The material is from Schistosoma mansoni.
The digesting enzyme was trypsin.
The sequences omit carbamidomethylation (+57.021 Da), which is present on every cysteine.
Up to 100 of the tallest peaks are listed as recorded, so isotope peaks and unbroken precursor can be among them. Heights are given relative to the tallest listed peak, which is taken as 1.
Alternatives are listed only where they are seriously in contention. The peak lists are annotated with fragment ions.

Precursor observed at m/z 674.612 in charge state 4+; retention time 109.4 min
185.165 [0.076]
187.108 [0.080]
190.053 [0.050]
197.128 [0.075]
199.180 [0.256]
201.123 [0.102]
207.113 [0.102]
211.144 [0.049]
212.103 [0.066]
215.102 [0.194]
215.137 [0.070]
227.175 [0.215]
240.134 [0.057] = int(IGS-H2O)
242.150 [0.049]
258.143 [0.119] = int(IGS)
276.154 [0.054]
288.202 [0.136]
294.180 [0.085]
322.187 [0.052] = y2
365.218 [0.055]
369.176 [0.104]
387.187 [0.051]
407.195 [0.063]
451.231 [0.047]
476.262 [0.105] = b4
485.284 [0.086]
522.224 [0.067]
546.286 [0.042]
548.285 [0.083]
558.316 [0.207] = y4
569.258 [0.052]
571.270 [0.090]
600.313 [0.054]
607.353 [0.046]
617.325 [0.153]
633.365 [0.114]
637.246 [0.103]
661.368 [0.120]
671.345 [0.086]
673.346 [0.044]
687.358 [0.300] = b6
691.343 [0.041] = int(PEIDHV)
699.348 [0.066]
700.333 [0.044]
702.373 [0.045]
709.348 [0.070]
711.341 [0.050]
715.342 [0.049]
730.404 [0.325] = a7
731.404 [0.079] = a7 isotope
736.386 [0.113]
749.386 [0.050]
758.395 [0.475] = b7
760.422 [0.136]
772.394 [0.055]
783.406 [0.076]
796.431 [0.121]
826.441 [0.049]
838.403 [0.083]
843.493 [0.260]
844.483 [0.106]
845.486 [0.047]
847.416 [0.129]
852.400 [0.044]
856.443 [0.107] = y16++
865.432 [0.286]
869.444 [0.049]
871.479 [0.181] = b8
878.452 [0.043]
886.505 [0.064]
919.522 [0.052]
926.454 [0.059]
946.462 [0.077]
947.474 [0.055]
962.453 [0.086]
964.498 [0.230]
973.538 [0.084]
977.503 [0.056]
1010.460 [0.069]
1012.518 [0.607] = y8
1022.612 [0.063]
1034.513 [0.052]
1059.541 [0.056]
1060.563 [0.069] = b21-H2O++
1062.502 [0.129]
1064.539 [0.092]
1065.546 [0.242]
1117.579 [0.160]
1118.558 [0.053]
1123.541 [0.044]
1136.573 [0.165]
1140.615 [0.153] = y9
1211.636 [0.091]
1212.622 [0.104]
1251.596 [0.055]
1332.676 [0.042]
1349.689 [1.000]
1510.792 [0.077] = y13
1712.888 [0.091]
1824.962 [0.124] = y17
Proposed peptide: RAFTPNAIIGSGPTTAKPEIDHVFR 0.90
Chemical formula: C121H191N35O35; Intensity explained: 27%; Cleavages seen: 10 of 24; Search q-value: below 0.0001; Protein: Dolichyl-diphosphooligosaccharide--protein glycosyltransferase subunit 2 (G4LWX4); Protein positions: 585-609; Taxon: Schistosoma mansoni